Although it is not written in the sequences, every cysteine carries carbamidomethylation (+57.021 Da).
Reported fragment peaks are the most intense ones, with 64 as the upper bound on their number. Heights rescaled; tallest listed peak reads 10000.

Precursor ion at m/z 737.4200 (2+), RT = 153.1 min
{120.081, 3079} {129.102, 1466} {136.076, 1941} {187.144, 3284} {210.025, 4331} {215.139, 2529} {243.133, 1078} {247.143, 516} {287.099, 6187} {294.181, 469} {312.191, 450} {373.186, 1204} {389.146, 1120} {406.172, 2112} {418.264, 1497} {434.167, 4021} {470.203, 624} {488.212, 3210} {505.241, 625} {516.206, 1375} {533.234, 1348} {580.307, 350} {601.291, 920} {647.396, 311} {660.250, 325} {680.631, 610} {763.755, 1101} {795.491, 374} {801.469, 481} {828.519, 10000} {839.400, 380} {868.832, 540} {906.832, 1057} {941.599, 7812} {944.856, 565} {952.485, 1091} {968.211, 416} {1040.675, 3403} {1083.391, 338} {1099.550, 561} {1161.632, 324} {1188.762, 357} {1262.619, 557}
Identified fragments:
418.264: y4
828.519: y8
941.599: y9
1040.675: y10
287.099: b3
434.167: b4
533.234: b5
129.102: y1-H2O
516.206: b5-NH3
406.172: a4
505.241: a5
187.144: int(TI-CO)
215.139: int(TI)
247.143: int(FV)
294.181: int(LPT-H2O)
312.191: int(LPT)
120.081: imm. F
Sequence: DGNFVLPTIVTGLK
Conf.: very likely
Calculated mass: 1472.8239 Da
Explained intensity: 67%
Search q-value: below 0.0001
Protein's organism: Caenorhabditis elegans
Measured neutral mass: 1472.825 Da

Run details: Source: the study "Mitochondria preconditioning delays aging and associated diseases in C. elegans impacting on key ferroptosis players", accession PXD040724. Organism of origin: Caenorhabditis elegans. Cleaved with trypsin. Mass spectrometer used: Q Exactive.